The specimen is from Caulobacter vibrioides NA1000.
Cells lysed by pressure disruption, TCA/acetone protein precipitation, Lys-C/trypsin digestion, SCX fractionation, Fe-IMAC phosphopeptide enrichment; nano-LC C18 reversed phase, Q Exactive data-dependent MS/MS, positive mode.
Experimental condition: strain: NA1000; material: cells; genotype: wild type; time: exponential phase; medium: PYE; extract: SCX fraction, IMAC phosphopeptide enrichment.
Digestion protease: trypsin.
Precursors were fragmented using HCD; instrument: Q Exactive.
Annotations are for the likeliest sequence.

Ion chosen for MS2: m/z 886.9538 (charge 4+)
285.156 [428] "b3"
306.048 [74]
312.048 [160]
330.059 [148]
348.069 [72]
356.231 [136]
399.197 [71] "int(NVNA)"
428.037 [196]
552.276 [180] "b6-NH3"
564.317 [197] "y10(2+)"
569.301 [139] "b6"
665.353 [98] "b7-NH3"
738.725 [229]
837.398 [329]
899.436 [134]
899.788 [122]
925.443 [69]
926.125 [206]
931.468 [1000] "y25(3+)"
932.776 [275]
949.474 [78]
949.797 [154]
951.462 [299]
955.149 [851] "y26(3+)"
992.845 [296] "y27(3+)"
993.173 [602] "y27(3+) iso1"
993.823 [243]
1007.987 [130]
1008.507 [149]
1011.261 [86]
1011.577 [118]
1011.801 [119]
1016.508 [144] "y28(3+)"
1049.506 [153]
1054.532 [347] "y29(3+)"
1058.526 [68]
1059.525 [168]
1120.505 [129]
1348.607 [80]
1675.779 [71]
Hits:
#1 GINVNAIAPGYFDTNNTEALRADQDRNAAILAR (prob. 60%)
Precursor neutral mass: 3543.786 Da